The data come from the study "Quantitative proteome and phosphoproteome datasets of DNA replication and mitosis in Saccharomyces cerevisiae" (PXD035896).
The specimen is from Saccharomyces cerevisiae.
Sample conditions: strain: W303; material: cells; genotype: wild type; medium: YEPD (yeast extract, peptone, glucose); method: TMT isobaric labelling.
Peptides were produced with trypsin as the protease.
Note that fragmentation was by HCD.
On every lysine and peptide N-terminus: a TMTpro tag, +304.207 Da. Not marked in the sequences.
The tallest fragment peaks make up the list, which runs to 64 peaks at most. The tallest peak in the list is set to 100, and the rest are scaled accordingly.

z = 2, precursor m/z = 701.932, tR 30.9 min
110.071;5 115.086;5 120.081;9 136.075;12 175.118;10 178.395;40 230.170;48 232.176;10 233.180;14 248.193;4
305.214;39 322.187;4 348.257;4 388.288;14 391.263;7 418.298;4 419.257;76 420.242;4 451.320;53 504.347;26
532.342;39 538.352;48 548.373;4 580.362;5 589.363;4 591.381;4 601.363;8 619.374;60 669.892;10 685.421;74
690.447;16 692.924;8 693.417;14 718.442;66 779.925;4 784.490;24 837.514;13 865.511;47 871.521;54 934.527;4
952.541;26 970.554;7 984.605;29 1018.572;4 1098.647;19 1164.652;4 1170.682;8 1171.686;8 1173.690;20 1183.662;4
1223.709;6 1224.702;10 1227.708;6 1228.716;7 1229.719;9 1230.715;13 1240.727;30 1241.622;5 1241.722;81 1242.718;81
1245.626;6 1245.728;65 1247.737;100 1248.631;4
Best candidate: NISVFSK
Probability correct: 0.99
Modified residues: only the fixed ones | Elemental formula: C52[13C]14H109N11[15N]4O17 | Monoisotopic mass: 1401.8477 Da | Species: Saccharomyces cerevisiae | Order not shown by the fragments: none
Peak assignments: b1 = 419.257, y3 = 685.421, b4 = 718.442, b3 = 619.374, y5 = 871.521, y1 = 451.320, y2 = 538.352, b5 = 865.511, b2 = 532.342, intact tag = 305.214, y6 = 984.605, b6 = 952.541, a2 = 504.347, y4 = 784.490, a4 = 690.447, parent-NH3 2+ = 693.417, a5 = 837.514, immonium F = 120.081, parent-H2O 2+ = 692.924, b3-H2O = 601.363, a1 = 391.263, a3 = 591.381, b6-H2O = 934.527